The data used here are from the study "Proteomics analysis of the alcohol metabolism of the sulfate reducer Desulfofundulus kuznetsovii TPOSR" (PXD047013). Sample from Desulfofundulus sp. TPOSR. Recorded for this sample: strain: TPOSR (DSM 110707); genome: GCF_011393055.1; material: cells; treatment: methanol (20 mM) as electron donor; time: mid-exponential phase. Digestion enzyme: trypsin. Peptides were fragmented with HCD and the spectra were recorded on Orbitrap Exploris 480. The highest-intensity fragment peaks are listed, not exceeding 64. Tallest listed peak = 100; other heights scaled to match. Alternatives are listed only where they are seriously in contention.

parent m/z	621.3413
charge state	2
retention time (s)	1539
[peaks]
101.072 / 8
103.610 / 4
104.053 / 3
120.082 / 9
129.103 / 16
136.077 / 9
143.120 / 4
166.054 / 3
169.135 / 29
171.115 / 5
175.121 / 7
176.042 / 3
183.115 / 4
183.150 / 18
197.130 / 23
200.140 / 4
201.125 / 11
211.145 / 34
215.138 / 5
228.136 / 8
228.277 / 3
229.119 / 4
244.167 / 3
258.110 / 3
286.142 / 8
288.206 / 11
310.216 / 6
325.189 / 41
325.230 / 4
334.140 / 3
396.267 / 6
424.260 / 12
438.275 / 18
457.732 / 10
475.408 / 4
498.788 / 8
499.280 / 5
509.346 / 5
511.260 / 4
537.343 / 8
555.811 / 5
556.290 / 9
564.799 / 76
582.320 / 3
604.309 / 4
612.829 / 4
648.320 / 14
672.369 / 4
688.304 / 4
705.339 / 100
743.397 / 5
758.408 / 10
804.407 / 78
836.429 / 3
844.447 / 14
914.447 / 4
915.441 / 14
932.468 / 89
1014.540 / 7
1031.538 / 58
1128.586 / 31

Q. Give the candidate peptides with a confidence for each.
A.
* IPVQVGGGIRDM (99%)

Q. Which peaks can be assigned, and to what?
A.
648.320,y6+
705.339,y7+
804.407,y8+
932.468,y9+
1031.538,y10+
1128.586,y11+
564.799,y11++
211.145,b2+
310.216,b3+
438.275,b4+
537.343,b5+
915.441,y9-NH3+
457.732,y9-H2O++
556.290,y11-NH3++
183.150,a2+
509.346,a5+
612.829,prec-NH3++
143.120,internal-GI-CO
169.135,internal-PV-CO
171.115,internal-GI
197.130,internal-PV
200.140,internal-VQ-CO
228.136,internal-VQ
325.189,internal-PVQ
424.260,internal-PVQV
101.072,imm Q
104.053,imm M